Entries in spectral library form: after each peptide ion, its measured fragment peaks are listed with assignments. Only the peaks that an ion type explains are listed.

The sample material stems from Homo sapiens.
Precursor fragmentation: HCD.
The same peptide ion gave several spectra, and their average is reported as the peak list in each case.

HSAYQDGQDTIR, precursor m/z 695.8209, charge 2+
> 136.075,10 Y immonium
> 175.118,27 y(1)
> 197.102,13 a(2)
> 207.087,7 b(2)-H2O
> 225.097,100 b(2)
> 278.124,5 b(3)-H2O
> 296.134,12 b(3)
> 389.250,41 y(3)
> 459.198,4 b(4)
> 686.814,26 parent-H2O++
> 689.356,86 y(6)
> 804.383,25 y(7)
> 915.417,8 y(8)-NH3
> 932.442,18 y(8)
> 1095.505,40 y(9)
> 1166.541,71 y(10)
> 1235.563,4 y(11)-H2O
> 1253.573,77 y(11)
Certainty: 99%

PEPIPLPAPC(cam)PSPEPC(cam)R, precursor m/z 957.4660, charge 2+
> 169.097,2 internal PA
> 175.119,5 y(1)
> 183.149,73 internal PI-CO
> 199.107,24 a(2)
> 211.144,36 internal PI
> 227.102,87 b(2)
> 258.091,10 internal PC(cam)
> 306.145,5 b(3)-H2O
> 308.197,12 internal PIP
> 324.155,48 b(3)
> 379.234,5 internal PLPA
> 409.245,16 a(4)
> 421.281,4 internal PIPL
> 432.202,16 y(3)
> 437.239,26 b(4)
> 534.292,3 b(5)
> 550.237,19 y(9)++
> 634.282,16 y(11)++
> 658.298,4 y(5)
> 739.350,9 y(13)++
> 842.383,25 y(7)
> 1099.466,32 y(9)
> 1170.502,3 y(10)
> 1267.556,78 y(11)
> 1380.640,3 y(12)
> 1477.691,100 y(13)
> 1687.826,3 y(15)
> 1688.830,5 y(15) 13C
Certainty: 99%

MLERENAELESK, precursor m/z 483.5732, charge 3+
> 102.055,17 E immonium
> 104.053,67 M immonium
> 112.087,4 R-NH3 immonium
> 129.102,42 y(1)-H2O
> 130.086,20 y(1)-NH3
> 147.113,30 y(1)
> 201.087,4 internal AE
> 215.139,7 internal LE-CO
> 216.134,20 y(2)-H2O
> 217.118,3 y(2)-NH3
> 217.137,95 a(2)
> 234.145,100 y(2)
> 243.134,13 internal LE
> 245.132,9 b(2)
> 314.171,7 internal AEL
> 345.177,22 y(3)-H2O
> 363.188,14 y(3)
> 476.272,23 y(4)
> 529.237,4 internal EREN
> 538.273,12 y(9)++
> 587.304,4 y(5)-H2O
> 593.789,16 y(10)-H2O++
> 594.287,17 y(10)-H2O++ 13C
> 602.794,74 y(10)++
> 605.314,10 y(5)
> 650.331,9 y(11)-H2O++
> 650.828,15 y(11)-NH3++
> 676.349,6 y(6)
> 773.362,8 b(6)
Certainty: 99%

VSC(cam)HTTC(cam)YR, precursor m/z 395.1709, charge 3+
> 110.071,81 H immonium
> 112.087,6 R-NH3 immonium
> 133.043,20 C(cam) immonium
> 136.076,16 Y immonium
> 158.092,10 y(1)-NH3
> 159.113,10 a(2)
> 175.119,36 y(1)
> 187.108,4 b(2)
> 220.075,7 internal SC(cam)-CO
> 221.103,4 internal HT-H2O
> 239.114,12 internal HT
> 248.070,10 internal SC(cam)
> 262.086,2 internal TC(cam)
> 270.102,3 internal C(cam)H-CO
> 298.097,20 internal C(cam)H
> 321.156,8 y(2)-NH3
> 338.183,11 y(2)
> 367.119,4 internal SC(cam)H-H2O
> 385.129,12 internal SC(cam)H
> 410.182,45 y(6)-H2O++
> 419.188,34 y(6)++
> 481.188,8 y(3)-NH3
> 486.177,4 internal SC(cam)HT
> 490.198,7 y(7)-H2O++
> 490.695,8 y(7)-H2O++ 13C
> 498.213,17 y(3)
> 499.208,11 y(7)++
> 533.714,9 y(8)-H2O++
> 542.719,14 y(8)++
> 599.261,48 y(4)
> 682.298,10 y(5)-H2O
> 700.309,100 y(5)
> 819.358,10 y(6)-H2O
> 837.368,45 y(6)
Certainty: 99%

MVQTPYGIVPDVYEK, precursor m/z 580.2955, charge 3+
> 101.071,2 Q immonium
> 129.103,8 y(1)-H2O
> 130.087,3 y(1)-NH3
> 136.076,15 Y immonium
> 143.118,4 internal GI-CO
> 147.113,7 y(1)
> 171.113,2 internal GI
> 185.092,3 internal PD-CO
> 203.122,11 a(2)
> 212.103,3 internal QT-H2O
> 213.088,14 internal PD
> 230.114,4 internal QT
> 233.129,3 internal PY-CO
> 258.145,4 y(2)-H2O
> 261.124,2 internal PY
> 276.156,5 y(2)
> 293.114,2 internal YE
> 312.156,21 internal VPD
> 318.145,7 internal PYG
> 359.176,6 b(3)
> 375.688,30 y(6)++
> 419.193,2 internal TPYG
> 425.222,2 y(7)++
> 431.230,7 internal PYGI
> 439.220,16 y(3)
> 442.213,2 b(4)-H2O
> 460.223,11 b(4)
> 475.220,7 internal PDVY
> 530.298,2 internal PYGIV
> 538.289,17 y(4)
> 557.276,3 b(5)
> 604.263,9 internal PDVYE
> 653.316,11 y(5)
> 732.357,2 y(6)-H2O
> 750.369,100 y(6)
> 759.350,13 b(7)-H2O
> 777.362,19 b(7)
> 849.437,15 y(7)
> 872.437,9 b(8)-H2O
> 890.446,12 b(8)
> 1019.543,5 y(9)
Certainty: 99%

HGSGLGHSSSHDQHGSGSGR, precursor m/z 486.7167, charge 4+
> 110.071,35 H immonium
> 158.092,5 y(1)-NH3
> 167.092,17 a(2)
> 175.119,10 y(1)
> 195.087,38 b(2)
> 225.098,7 internal HS
> 253.093,7 internal HD
> 282.120,5 b(3)
> 323.656,15 b(7)++
> 329.157,27 y(7)++
> 339.141,7 b(4)
> 358.166,4 b(8)-H2O++
> 367.172,7 b(8)++
> 376.194,11 y(4)
> 381.152,5 internal HDQ
> 384.181,12 y(8)-H2O++
> 384.675,17 y(8)-NH3++
> 393.183,4 y(8)++
> 424.230,5 a(5)
> 450.699,4 y(9)++
> 452.225,7 b(5)
> 463.227,27 y(5)
> 479.207,4 y(14)+++
> 481.251,13 a(6)
> 482.214,10 parent-H2O++++
> 482.465,14 parent-NH3++++
> 491.235,13 b(6)-H2O
> 502.236,4 y(6)-H2O
> 509.246,48 b(6)
> 519.229,11 y(10)++
> 520.247,100 y(6)
> 562.744,8 y(11)++
> 571.242,7 b(12)-H2O++
> 580.247,16 b(12)++
> 602.933,6 y(19)+++
> 603.267,8 y(19)+++ 13C
> 606.261,11 y(12)++
> 635.272,3 b(13)-H2O++
> 640.772,5 y(13)-H2O++
> 641.271,6 y(13)-H2O++ 13C
> 644.276,7 b(13)++
> 649.777,27 y(13)++
> 657.306,31 y(7)
> 768.339,6 y(8)-NH3
> 785.363,12 y(8)
> 900.390,13 y(9)
Certainty: 99%